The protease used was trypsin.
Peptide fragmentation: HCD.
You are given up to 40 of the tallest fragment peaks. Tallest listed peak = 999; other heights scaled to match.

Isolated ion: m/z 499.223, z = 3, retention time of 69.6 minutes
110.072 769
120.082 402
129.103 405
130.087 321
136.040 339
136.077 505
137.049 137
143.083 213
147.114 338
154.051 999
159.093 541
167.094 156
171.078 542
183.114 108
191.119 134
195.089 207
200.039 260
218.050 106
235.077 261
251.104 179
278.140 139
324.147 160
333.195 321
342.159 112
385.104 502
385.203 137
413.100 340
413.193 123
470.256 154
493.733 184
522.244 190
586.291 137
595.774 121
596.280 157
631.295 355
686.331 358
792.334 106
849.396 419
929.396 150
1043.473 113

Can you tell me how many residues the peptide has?
12 residues in total.

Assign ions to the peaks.
110.072 imm. H, 120.082 imm. F, 129.103 y1-H2O, 130.087 y1-NH3, 136.077 imm. Y, 147.114 y1, 159.093 imm. W, 167.094 GH-CO internal, 171.078 b2-CH4SO, 195.089 GH internal, 235.077 b2, 251.104 YS internal, 324.147 HW internal, 333.195 y2, 342.159 FGH internal, 470.256 y3, 493.733 y7++, 522.244 y8++, 595.774 y9++, 596.280 y9++ M+1, 631.295 y10++, 686.331 y5, 849.396 y6, 1043.473 y8

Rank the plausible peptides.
{"SM[Oxidation]AFGHYSEHWK": "99%"}

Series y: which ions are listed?
y1, y2, y3, y5, y6, y7, y8, y9 and y10.

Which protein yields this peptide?
Cytochrome P450 1B1 (CYP1B1, Q16678), residues 131 to 142.